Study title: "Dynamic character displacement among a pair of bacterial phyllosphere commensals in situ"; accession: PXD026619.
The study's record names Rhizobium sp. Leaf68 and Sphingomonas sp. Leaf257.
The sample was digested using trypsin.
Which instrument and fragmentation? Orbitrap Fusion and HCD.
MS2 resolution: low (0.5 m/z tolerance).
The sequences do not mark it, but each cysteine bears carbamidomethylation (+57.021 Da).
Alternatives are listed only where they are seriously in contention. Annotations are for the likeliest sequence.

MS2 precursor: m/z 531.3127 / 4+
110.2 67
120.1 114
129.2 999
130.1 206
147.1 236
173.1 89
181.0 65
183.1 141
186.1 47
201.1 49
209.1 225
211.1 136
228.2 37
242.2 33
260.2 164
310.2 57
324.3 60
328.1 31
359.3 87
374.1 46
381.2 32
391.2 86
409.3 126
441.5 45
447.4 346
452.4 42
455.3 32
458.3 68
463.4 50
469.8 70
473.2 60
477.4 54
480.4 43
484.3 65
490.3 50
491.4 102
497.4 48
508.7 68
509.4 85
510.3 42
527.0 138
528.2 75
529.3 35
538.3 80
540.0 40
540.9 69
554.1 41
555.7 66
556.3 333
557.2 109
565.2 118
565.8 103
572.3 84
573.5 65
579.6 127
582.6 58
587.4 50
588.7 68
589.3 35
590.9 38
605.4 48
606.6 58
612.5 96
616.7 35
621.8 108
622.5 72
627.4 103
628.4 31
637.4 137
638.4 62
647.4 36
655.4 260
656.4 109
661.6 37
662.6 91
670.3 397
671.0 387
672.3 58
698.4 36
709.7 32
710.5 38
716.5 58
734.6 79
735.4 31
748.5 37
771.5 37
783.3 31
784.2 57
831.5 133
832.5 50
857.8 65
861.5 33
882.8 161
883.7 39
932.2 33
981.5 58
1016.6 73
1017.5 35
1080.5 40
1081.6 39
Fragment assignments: imm(F) at 120.1, y_1-H2O at 129.2, y_1 at 147.1, b_2 at 209.1, y_2 at 260.2, b_3 at 310.2, y_3 at 359.3, b_4-H2O at 391.2, b_4 at 409.3, y_12^3 at 447.4, y_4 at 458.3, b_9^2 at 497.4, prec-H2O^4 at 527.0, b_5-H2O at 538.3, b_5 at 556.3, b_5 M+1 at 557.2, y_10^2 at 565.2, y_15^3 at 572.3, y_5 at 587.4, y_11^2 or b_17^3 at 621.8, a_6 at 627.4, b_12-H2O^2 or b_6-H2O at 637.4, b_6 at 655.4, b_6 M+1 at 656.4, y_18^3 at 662.6, y_12^2 at 670.3, y_6-H2O at 698.4, y_6 at 716.5, y_13^2 at 734.6, y_7 at 831.5, y_7 M+1 at 832.5, b_16^2 at 882.8, y_9 at 1016.6, y_9 M+1 at 1017.5
ID: HATVFVKPLLGKDEEVVIK
Reliability: very strong, 99%
Next best: none close
Calculated mass: 2121.2198 Da
Mass error: +0.9 ppm
Share of listed intensity explained: 56%
Bonds covered: 16 of 18
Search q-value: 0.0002
Precursor neutral mass: 2121.222 Da
Residues whose order the peaks leave open: P8-L9, G11-K12